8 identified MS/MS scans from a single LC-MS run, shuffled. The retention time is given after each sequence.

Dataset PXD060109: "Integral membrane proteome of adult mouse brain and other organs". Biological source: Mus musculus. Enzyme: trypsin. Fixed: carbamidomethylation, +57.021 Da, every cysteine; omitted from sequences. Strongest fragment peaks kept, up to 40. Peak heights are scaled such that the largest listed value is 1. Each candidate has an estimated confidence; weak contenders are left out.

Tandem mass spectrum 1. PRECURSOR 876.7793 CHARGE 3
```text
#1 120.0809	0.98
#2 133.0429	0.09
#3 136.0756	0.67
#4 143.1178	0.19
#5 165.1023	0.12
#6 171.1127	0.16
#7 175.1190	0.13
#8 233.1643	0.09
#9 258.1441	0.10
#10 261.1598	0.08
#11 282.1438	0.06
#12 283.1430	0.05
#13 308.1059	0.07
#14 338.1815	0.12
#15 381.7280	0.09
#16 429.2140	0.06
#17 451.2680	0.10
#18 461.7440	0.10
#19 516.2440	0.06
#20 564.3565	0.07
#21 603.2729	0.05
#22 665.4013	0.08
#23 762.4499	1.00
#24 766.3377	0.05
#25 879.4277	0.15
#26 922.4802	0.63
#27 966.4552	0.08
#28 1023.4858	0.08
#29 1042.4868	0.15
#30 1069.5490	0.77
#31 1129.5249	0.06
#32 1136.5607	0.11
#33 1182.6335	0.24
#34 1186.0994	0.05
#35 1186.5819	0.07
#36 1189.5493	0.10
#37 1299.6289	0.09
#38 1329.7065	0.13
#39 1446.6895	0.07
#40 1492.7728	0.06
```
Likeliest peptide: GISPPSFSSYLYFLFCPTLIYR (prob. 99%)
Ions assigned: {"imm(F)": 120.08, "imm(C(cam))": 133.04, "imm(Y)": 136.08, "a2": 143.12, "b2": 171.11, "y1": 175.12, "internal-FL-CO": 233.16, "b3": 258.14, "internal-FL": 261.16, "internal-SPP": 282.14, "internal-FC": 308.11, "y2": 338.18, "y6++": 381.73, "internal-PPSF": 429.21, "y3": 451.27, "y7++": 461.74, "internal-PPSFS": 516.24, "y4": 564.36, "internal-PPSFSS": 603.27, "y5": 665.40, "y6": 762.45, "y7": 922.48, "b10": 1023.49, "y8": 1069.55, "b11": 1136.56, "y9": 1182.63, "y19++": 1186.10, "b12": 1299.63, "y10": 1329.71, "b13": 1446.69, "y11": 1492.77}
Retention time: 147.6 min

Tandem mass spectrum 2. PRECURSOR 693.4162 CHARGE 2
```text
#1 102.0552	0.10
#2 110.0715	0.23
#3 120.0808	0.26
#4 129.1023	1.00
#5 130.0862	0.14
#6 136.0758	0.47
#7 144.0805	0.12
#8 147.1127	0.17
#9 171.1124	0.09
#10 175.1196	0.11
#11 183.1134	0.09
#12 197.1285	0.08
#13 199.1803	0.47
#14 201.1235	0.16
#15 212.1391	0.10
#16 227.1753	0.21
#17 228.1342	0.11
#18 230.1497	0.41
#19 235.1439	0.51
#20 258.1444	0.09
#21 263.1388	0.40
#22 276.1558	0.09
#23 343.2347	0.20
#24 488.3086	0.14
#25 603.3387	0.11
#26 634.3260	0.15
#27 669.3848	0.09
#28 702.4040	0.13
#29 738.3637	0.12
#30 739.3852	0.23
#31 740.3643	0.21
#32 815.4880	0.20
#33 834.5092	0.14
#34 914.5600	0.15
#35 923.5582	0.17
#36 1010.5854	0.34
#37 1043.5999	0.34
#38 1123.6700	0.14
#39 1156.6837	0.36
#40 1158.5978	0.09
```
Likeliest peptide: TKIEVLVDVLEK (prob. 99%)
Ions assigned: {"imm(E)": 102.06, "y1-H2O": 129.10, "y1-NH3": 130.09, "y1": 147.11, "b2-H2O": 212.14, "b2": 230.15, "y2-H2O": 258.14, "y2": 276.16, "b3": 343.23, "y4": 488.31, "y5": 603.34, "y6": 702.40, "y7": 815.49, "y8": 914.56, "y9": 1043.60, "y10": 1156.68}
Retention time: 109.3 min

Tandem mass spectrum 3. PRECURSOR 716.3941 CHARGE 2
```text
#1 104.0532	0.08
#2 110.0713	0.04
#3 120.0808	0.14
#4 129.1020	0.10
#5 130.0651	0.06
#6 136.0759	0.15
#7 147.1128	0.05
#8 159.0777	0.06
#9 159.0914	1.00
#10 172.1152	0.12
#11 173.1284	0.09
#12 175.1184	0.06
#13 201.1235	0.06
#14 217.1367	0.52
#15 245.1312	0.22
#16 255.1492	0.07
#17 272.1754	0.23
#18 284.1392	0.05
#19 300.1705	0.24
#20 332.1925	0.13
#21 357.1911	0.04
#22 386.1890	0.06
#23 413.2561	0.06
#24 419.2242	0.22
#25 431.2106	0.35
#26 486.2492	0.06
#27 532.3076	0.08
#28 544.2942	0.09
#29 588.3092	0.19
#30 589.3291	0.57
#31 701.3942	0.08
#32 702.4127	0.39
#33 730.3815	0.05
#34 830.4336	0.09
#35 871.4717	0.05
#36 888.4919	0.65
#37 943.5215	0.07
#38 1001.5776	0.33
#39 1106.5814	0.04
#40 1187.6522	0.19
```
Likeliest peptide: MLWLWLGLSGQK (prob. 99%)
Ions assigned: {"imm(M)": 104.05, "y1-H2O": 129.10, "y1": 147.11, "imm(W)": 159.09, "internal-LS-CO": 173.13, "internal-LS": 201.12, "a2": 217.14, "b2": 245.13, "internal-LW-CO": 272.18, "internal-LW": 300.17, "y3": 332.19, "internal-WLG": 357.19, "internal-LWL": 413.26, "y4": 419.22, "b3": 431.21, "internal-WLW": 486.25, "y5": 532.31, "b4": 544.29, "y6": 589.33, "y7": 702.41, "y8-NH3": 871.47, "y8": 888.49, "y9": 1001.58, "y10": 1187.65}
Retention time: 138.8 min

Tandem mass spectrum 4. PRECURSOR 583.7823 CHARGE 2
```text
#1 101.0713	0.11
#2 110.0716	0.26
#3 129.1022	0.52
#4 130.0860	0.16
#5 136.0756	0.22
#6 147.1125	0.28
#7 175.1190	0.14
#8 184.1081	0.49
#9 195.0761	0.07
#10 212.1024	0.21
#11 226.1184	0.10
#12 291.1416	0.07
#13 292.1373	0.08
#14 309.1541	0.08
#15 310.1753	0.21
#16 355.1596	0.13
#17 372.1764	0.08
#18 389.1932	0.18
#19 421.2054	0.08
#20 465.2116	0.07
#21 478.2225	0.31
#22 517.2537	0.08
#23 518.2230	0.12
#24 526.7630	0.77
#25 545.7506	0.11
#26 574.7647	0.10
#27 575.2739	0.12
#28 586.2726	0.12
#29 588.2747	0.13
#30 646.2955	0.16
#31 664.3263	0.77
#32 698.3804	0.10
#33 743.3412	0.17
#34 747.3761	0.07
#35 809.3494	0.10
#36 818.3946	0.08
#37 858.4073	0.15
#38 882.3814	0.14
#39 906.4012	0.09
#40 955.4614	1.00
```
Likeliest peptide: NPPGHPQEYK (prob. 99%)
Ions assigned: {"imm(Q)": 101.07, "imm(H)": 110.07, "y1-H2O": 129.10, "y1-NH3": 130.09, "imm(Y)": 136.08, "y1": 147.11, "a2": 184.11, "b2-NH3": 195.08, "b2": 212.10, "internal-PQ": 226.12, "b3-H2O": 291.14, "b6-NH3++": 292.14, "b3": 309.15, "y2": 310.18, "internal-PQE": 355.16, "internal-PPGH": 389.19, "y3-H2O": 421.21, "internal-PGHPQ": 517.25, "internal-PQEY": 518.22, "y9++": 526.76, "parent-NH3++": 575.27, "internal-PGHPQE": 646.30, "y5": 664.33, "y7": 858.41, "y8": 955.46}
Retention time: 23.3 min

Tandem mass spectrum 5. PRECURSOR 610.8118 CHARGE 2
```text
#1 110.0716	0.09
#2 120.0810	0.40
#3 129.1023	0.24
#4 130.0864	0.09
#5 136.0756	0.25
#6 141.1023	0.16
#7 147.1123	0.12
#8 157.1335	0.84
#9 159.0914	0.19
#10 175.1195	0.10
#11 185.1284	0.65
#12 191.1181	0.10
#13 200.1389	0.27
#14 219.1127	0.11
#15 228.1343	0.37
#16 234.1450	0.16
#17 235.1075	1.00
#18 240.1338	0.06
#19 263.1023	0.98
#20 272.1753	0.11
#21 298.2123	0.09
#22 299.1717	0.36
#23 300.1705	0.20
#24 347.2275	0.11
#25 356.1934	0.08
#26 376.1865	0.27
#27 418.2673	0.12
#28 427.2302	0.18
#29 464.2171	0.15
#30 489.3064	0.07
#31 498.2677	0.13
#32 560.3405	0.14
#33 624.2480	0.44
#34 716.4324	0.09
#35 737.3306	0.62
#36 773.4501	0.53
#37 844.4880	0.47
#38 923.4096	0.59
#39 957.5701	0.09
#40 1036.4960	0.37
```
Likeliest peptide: AILWLCGMEK (prob. 99%)
Ions assigned: {"y1-H2O": 129.10, "y1-NH3": 130.09, "y1": 147.11, "a2": 157.13, "imm(W)": 159.09, "b2": 185.13, "b3": 298.21, "y4": 464.22, "y5": 624.25, "y6": 737.33, "y7": 923.41, "y8": 1036.50}
Apparently also in the isolation window: DFLAGGVAAAISK (2+), giving y2 234.15, b2 263.10, y3 347.23, b3 376.19, y4 418.27, y5 489.31, y6 560.34, y8 716.43, y9 773.45, y10 844.49, y11 957.57
Retention time: 115.2 min

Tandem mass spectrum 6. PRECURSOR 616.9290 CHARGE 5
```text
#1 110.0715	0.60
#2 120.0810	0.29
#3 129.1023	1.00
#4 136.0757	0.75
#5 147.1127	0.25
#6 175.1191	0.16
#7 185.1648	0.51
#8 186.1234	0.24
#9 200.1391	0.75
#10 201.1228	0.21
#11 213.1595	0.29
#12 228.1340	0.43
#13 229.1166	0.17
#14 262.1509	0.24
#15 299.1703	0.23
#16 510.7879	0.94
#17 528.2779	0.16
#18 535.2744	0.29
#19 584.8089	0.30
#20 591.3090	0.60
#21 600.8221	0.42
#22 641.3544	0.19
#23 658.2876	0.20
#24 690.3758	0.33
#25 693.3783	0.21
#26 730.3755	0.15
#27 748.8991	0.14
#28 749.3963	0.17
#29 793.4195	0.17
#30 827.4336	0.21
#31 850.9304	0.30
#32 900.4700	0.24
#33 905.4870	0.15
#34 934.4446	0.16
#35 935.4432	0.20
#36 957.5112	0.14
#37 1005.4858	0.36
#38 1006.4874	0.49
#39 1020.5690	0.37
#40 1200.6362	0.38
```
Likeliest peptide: YKNDHINLAVLVDAEGKPYLHVSLESR (prob. 99%)
Ions assigned: {"imm(H)": 110.07, "imm(Y)": 136.08, "y1": 175.12, "internal-VL-CO": 185.16, "internal-GK": 186.12, "internal-SL": 201.12, "internal-VL": 213.16, "y2": 262.15, "b9++": 535.27, "b10++": 584.81, "y5": 591.31, "y10++": 600.82, "b11++": 641.35, "b5": 658.29, "y6": 690.38, "y12++": 693.38, "y13-H2O++": 748.90, "y13-NH3++": 749.40, "y14++": 793.42, "y7": 827.43, "y15++": 850.93, "y16++": 900.47, "y10": 1200.64}
Apparently also in the isolation window: NLACFVFAYK (2+), giving y1 147.11, b2 228.13, b3 299.17, y4 528.28, y7 934.44, y8 1005.49
Retention time: 116.5 min

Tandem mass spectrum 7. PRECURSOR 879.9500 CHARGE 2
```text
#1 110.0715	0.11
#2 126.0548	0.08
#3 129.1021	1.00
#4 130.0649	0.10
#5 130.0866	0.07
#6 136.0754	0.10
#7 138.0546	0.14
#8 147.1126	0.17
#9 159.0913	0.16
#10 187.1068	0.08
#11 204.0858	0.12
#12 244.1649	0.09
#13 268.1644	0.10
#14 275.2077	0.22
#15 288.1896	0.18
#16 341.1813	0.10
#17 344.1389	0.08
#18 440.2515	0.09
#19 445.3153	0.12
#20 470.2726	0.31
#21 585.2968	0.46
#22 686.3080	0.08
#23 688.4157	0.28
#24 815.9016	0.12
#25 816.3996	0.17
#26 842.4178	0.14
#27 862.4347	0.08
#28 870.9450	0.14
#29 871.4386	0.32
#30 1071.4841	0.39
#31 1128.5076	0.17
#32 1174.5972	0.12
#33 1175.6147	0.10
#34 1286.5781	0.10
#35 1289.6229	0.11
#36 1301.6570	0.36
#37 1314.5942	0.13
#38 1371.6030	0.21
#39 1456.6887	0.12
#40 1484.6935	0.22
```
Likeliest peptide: RVVDDWANDGWGLKK (prob. 99%)
Ions assigned: {"y1-H2O": 129.10, "y1-NH3": 130.09, "y1": 147.11, "imm(W)": 159.09, "y2": 275.21, "y4": 445.32, "b4": 470.27, "b5": 585.30, "b12++": 686.31, "y6": 688.42, "b7": 842.42, "parent-H2O++": 870.95, "parent-NH3++": 871.44, "b9": 1071.48, "b10": 1128.51, "y10": 1174.60, "y11": 1289.62, "b11": 1314.59, "b12": 1371.60, "a13": 1456.69, "b13": 1484.69}
Retention time: 86.6 min

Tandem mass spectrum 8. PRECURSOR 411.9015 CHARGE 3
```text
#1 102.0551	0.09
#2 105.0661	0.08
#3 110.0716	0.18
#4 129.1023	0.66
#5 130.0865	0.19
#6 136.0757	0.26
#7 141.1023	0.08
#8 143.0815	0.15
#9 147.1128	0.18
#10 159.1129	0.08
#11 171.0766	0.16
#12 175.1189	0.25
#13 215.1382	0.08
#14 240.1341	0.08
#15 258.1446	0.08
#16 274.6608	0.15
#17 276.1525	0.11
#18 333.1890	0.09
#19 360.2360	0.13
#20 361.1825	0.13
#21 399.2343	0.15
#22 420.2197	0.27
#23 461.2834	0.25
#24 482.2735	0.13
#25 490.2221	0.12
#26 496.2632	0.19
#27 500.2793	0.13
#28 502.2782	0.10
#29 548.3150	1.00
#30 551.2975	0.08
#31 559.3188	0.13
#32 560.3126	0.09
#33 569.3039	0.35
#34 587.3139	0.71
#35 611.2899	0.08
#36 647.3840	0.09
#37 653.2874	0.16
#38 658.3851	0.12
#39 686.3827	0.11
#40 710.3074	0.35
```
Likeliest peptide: RLETSVSTGRK (prob. 99%)
Ions assigned: {"imm(E)": 102.06, "y1-H2O": 129.10, "y1-NH3": 130.09, "y1": 147.11, "y5++": 274.66, "y3": 360.24, "b3": 399.23, "y4": 461.28, "b4-H2O": 482.27, "b4": 500.28, "y5": 548.32, "a5": 559.32, "b5-H2O": 569.30, "b5": 587.31, "y6": 647.38, "a6": 658.39, "b6": 686.38}
Retention time: 23.8 min